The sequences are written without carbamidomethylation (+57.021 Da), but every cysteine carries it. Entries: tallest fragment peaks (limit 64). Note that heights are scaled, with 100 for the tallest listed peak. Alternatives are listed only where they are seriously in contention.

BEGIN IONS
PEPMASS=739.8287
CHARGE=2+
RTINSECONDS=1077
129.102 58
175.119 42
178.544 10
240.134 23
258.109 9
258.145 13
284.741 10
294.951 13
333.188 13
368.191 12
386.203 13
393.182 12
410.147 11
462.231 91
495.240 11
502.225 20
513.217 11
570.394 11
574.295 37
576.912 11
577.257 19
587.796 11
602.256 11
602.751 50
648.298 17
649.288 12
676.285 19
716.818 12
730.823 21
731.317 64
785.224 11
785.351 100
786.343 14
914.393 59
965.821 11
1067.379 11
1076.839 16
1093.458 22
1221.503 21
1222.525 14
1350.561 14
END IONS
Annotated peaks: -
Best match: none found

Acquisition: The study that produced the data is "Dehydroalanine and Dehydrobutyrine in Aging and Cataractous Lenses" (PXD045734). The sample analysed here came from Homo sapiens. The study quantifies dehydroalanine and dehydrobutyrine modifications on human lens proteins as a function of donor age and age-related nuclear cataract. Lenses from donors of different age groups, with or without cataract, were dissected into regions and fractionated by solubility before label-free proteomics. Recorded for this sample: material: lens fiber cells; extract: urea-insoluble fraction; lens region: cortex. Protein digestion was performed with trypsin. Instrument: Q Exactive; fragmentation: HCD.